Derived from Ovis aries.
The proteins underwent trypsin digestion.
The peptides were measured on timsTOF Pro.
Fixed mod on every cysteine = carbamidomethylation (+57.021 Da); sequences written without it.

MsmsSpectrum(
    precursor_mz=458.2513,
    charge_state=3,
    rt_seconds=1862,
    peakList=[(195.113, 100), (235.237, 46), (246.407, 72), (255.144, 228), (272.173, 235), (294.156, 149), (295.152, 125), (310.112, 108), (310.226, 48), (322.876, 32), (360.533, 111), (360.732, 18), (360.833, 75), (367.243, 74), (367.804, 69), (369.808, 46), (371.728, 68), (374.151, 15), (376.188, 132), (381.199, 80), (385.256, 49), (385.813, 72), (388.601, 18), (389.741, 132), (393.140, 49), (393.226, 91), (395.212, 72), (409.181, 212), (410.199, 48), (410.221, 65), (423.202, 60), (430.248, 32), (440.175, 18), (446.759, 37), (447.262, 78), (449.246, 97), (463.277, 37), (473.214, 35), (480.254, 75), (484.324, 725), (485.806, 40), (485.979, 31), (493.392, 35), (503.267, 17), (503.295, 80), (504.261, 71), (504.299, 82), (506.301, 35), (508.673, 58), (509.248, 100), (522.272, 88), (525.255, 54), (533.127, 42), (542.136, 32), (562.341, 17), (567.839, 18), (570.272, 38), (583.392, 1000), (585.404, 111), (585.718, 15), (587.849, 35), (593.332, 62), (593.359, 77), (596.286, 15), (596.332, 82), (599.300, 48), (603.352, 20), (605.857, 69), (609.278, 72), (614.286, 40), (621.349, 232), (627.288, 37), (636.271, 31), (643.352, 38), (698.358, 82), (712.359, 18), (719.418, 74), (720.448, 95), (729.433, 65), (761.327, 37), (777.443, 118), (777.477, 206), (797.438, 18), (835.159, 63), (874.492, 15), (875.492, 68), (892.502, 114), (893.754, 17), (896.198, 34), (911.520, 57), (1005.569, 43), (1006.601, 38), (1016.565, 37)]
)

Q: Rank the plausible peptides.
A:
1) YGFIDGHVVIPR, firm, 99%

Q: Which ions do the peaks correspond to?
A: y5 at 583.39, y4 at 484.32, y2 at 272.17, y2-NH3 at 255.14, int(DGHV) at 409.18, y7 at 777.48, int(GHV) at 294.16, int(FID) at 376.19, y8 at 892.50, int(DGH) at 310.11, y6 at 720.45, int(GHVV) at 393.23, y11-H2O²⁺ at 596.33, y9²⁺ at 503.30, y3-H2O at 367.24, int(IDGH) at 423.20, y3 at 385.26, y9 at 1005.57, y8²⁺ at 446.76, y6²⁺ at 360.73, y8-H2O at 874.49

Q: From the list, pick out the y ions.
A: y2, y3, y4, y5, y6, y7, y8 and y9.

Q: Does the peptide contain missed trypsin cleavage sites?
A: No, none.

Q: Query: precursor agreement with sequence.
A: Error +1.6 ppm vs. calculated m/z 458.2506.

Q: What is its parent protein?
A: CD44 antigen (JEQ12_006459, A0A835ZRT9), residues 193 to 204; it is shared, with other genes numbering 1.